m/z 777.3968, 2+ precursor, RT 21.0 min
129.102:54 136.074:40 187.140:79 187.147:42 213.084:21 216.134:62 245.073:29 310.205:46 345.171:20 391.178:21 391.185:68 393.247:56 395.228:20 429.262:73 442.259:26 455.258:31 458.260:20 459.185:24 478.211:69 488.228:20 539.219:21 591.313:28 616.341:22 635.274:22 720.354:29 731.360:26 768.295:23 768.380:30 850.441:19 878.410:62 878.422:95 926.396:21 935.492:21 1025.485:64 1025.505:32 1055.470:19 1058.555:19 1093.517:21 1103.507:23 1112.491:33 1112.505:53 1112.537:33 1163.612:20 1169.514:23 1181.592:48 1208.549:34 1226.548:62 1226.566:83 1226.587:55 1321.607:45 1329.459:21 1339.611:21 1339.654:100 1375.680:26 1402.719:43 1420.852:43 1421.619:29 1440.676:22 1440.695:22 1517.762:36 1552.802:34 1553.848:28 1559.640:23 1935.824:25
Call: ITINSFGTELSKED (confidence 50%); else ITLNSFGTELSKED (confidence 50%)
Annotation (top candidate): {"187.147": "a2+", "245.073": "y2-H2O+", "310.205": "b3-H2O+", "391.185": "y3+", "442.259": "b4+", "458.260": "internal-ELSK", "478.211": "y4+", "591.313": "y5+", "720.354": "y6+", "768.380": "prec-H2O++", "878.410": "y8+", "1025.485": "y9+", "1058.555": "b10-H2O+", "1112.505": "y10+", "1163.612": "b11+", "1208.549": "y11-H2O+", "1226.548": "y11+", "1321.607": "y12-H2O+", "1339.654": "y12+", "1402.719": "b13-H2O+", "1440.676": "y13+"}

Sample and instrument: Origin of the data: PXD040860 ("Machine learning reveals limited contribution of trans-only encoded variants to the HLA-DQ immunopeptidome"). The analysed material came from Homo sapiens. Recorded for this sample: run type: fraction series; strain: IHW09061; material: HLA-homozygous B lymphoblastoid cells; medium: RPMI with 15% fetal bovine serum and sodium pyruvate; extract: HLA-DQ-bound peptides (SPVL3 antibody affinity eluate); fraction: RP-HPLC fraction 21. Measurement was carried out with no protease digestion. For these measurements the instrument was TripleTOF 5600.